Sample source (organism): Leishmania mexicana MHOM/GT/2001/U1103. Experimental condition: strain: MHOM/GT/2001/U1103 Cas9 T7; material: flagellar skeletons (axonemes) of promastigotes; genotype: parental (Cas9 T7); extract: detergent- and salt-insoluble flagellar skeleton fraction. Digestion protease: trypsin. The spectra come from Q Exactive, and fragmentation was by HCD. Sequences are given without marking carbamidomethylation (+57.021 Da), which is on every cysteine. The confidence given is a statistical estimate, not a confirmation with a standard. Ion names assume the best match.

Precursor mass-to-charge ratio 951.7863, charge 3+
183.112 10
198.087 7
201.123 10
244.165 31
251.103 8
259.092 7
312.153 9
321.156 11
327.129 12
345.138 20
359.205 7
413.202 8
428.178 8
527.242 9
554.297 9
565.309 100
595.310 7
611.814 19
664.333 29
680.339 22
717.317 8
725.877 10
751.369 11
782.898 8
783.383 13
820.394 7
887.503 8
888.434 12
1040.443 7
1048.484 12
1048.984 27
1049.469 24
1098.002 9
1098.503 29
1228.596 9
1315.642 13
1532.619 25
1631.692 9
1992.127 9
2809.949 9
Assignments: 183.112 -> b2-H2O+; 201.123 -> b2+; 312.153 -> b3-H2O+; 321.156 -> y2-NH3+; 327.129 -> internal-TEN-H2O; 345.138 -> internal-TEN; 527.242 -> b5-H2O+; 554.297 -> y10++; 565.309 -> y5+; 611.814 -> y11++; 680.339 -> y6+; 725.877 -> y13++; 751.369 -> y7+; 783.383 -> y14++; 1040.443 -> y19-NH3++; 1048.984 -> y19++; 1098.503 -> y20++; 1631.692 -> b15+
Best hit: VTENTIVGAQCDDLDDTVRAN(deam)GAVYR, probability 90%
Modified residues: deamidation on N21
Formula: C117H189N35O46S
Calculated monoisotopic mass: 2852.3247 Da
Precursor error: +4.3 ppm
Matched intensity: 56%
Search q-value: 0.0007
Protein match: Cilia- and flagella-associated protein 43 (LMXM_30_3150, E9B2B6)
Protein's organism: Leishmania mexicana